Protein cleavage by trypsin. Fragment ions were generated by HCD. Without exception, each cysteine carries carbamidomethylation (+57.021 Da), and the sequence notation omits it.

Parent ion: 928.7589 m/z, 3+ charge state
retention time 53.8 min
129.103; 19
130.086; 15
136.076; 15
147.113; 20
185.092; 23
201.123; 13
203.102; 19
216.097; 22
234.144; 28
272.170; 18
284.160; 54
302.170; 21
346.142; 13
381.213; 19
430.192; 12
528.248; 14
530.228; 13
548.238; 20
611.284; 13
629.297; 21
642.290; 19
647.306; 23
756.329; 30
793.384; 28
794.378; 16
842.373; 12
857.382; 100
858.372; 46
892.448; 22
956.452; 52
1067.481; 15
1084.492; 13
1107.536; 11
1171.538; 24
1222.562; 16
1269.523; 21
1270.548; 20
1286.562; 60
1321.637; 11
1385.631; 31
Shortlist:
  TTVMDVYNSM[Oxidation]AGIVDSQVTNNM[Oxidation]FSK (high, 99%)
Mods: oxidation on M10 and oxidation on M22; Monoisotopic mass: 2783.2452 Da; Precursor mass error: +3.5 ppm; Intensity explained: 79%; Backbone bonds with an ion: 14 of 24; Precursor neutral mass: 2783.255 Da; Order not shown by the fragments: M4-D5, Y7-I13, V14-D15, S16-Q17
Assigned peaks: 147.113 = y1+, 234.144 = y2+, 381.213 = y3+, 528.248 = y4+, 642.290 = y5+, 756.329 = y6+, 857.382 = y7+, 956.452 = y8+, 1171.538 = y10+, 1385.631 = y12+, 203.102 = b2+, 302.170 = b3+, 548.238 = b5+, 647.306 = b6+, 129.103 = y1-H2O+, 130.086 = y1-NH3+, 793.384 = y7-CH4SO+, 892.448 = y8-CH4SO+, 1067.481 = y9-NH3+, 1107.536 = y10-CH4SO+, 1222.562 = y11-CH4SO+, 1321.637 = y12-CH4SO+, 185.092 = b2-H2O+, 284.160 = b3-H2O+, 530.228 = b5-H2O+, 629.297 = b6-H2O+, 1269.523 = b12-NH3+, 201.123 = int(TV), 216.097 = int(SQ), 346.142 = int(VMD), 430.192 = int(VDSQ), 136.076 = immonium Y